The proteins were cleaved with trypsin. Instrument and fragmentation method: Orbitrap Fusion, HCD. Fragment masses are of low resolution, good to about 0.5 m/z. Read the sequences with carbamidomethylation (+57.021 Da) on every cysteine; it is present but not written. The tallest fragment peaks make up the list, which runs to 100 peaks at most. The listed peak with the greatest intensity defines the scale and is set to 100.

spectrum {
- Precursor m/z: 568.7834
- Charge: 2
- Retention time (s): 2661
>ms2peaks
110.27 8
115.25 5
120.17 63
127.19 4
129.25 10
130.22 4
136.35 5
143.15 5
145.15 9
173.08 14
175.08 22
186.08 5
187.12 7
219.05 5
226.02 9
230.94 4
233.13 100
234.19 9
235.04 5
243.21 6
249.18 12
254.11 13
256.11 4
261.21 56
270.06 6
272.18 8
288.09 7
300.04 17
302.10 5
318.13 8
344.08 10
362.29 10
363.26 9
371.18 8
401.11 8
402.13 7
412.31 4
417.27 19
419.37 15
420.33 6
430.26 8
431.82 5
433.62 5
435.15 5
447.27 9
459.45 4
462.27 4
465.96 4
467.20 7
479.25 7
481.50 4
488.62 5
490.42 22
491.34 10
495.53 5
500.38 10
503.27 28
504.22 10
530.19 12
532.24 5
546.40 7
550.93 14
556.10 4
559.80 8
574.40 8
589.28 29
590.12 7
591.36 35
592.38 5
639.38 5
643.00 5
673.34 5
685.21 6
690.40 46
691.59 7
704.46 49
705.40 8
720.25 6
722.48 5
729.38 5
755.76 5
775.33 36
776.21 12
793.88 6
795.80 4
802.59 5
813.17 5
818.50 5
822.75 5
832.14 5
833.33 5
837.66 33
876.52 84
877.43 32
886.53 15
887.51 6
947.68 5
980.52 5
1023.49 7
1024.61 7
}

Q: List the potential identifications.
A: IFTADGDLER (99%)

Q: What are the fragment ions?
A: 175.08 (y1), 417.27 (y3), 532.24 (y4), 589.28 (y5), 704.46 (y6), 775.33 (y7), 876.52 (y8), 1023.49 (y9), 261.21 (b2), 362.29 (b3), 720.25 (b7), 503.27 (y9-H2O 2+), 243.21 (b2-H2O), 530.19 (b5-H2O), 233.13 (a2), 559.80 (prec-H2O 2+), 120.17 (immonium F), 590.12 (y5 isotope), 705.40 (y6 isotope), 776.21 (y7 isotope), 877.43 (y8 isotope)

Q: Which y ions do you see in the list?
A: y1, y3, y4, y5, y6, y7, y8 and y9.

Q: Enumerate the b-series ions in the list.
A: b2, b3 and b7.

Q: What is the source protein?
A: Sulfate adenylyltransferase subunit 1 (cysN, A9W4X1), residues 288 to 297.